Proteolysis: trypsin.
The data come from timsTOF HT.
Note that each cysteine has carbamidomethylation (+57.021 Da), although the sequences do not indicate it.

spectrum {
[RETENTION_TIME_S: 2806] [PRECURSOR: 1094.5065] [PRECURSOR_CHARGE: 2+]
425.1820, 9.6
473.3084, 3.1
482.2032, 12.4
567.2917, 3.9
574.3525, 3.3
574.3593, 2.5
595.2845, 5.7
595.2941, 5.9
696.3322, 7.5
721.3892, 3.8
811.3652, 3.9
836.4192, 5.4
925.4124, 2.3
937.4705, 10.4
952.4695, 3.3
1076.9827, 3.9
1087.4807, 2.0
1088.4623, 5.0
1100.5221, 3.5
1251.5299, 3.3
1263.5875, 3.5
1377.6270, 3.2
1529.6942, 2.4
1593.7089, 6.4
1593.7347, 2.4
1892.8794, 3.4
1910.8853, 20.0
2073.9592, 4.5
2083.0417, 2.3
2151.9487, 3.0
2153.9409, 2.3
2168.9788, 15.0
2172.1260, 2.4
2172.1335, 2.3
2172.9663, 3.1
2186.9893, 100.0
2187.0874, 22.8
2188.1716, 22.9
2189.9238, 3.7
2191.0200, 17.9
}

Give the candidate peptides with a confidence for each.
NYFGITDNYYTDM(ox)TGLVGK
Match probability: 99%
Also possible: none

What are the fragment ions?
[(425.1820, "b3"), (473.3084, "y5"), (482.2032, "b4"), (567.2917, "a5"), (574.3525, "y6"), (595.2845, "b5"), (696.3322, "b6"), (721.3892, "y7"), (811.3652, "b7"), (836.4192, "y8"), (925.4124, "b8"), (937.4705, "y9"), (1088.4623, "b9"), (1100.5221, "y10"), (1251.5299, "b10"), (1263.5875, "y11"), (1377.6270, "y12"), (1593.7089, "y14"), (1892.8794, "y17-H2O"), (1910.8853, "y17"), (2073.9592, "y18")]